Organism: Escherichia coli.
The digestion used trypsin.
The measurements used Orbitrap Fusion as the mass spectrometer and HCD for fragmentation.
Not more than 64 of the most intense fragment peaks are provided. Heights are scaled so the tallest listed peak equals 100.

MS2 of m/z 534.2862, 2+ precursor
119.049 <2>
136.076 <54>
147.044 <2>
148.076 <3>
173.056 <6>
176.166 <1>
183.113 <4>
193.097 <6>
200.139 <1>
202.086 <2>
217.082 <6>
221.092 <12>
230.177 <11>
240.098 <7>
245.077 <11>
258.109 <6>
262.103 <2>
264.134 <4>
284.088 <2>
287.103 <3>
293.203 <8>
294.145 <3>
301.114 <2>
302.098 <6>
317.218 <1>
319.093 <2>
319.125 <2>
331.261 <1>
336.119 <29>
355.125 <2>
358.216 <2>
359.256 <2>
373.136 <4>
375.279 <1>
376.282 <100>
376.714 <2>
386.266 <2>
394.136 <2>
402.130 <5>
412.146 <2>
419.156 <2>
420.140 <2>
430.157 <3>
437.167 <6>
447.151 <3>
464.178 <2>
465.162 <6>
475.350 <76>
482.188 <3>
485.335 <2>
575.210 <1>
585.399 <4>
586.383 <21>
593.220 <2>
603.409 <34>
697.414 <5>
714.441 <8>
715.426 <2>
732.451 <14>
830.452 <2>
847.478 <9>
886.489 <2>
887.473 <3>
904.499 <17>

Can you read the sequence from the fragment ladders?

At charge 2+, a precursor m/z of 534.2862 gives a neutral mass of 1066.558 Da.

For the y series, read from the C-terminus and start from water plus a proton (19.018):
y1 376.282: +357.264 = K(+229.16)
y2 475.350: +99.068 = V
y3 603.409: +128.059 = Q
y4 732.451: +129.042 = E
y5 847.478: +115.027 = D
y6 904.499: +57.021 = G
Step from the last y ion to MH+: 163.07 = Y

b series, read from the N-terminus, beginning at a proton (1.007):
b2 221.092: +220.085 = a gap that may be G + Y (this step gives no order)
b3 336.119: +115.027 = D
b4 465.162: +129.043 = E
b5 593.220: +128.058 = Q
Step from the last b ion to MH+ less water: 456.33 = a gap that may be K(+229.16) + V (this step gives no order)

Matched to YGDEQVK[+229.1629], 1066.550 Da calc.

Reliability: very high, 99%
Peaks accounted for: immonium Y = 136.08; int GD = 173.06; a2 = 193.10; int DE-CO = 217.08; b2 = 221.09; int EQ-H2O = 240.10; int DE = 245.08; int EQ = 258.11; int GDE-H2O = 284.09; int GDE = 302.10; b3 = 336.12; int DEQ-H2O = 355.13; y4-NH3++ = 358.22; y1-NH3 = 359.26; int DEQ = 373.14; y1 = 376.28; int GDEQ = 430.16; a4 = 437.17; b4-H2O = 447.15; b4 = 465.16; y2 = 475.35; b5-H2O = 575.21; y3-H2O = 585.40; y3-NH3 = 586.38; b5 = 593.22; y3 = 603.41; y4-H2O = 714.44; y4-NH3 = 715.43; y4 = 732.45; y5-NH3 = 830.45; y5 = 847.48; y6-H2O = 886.49; y6-NH3 = 887.47; y6 = 904.50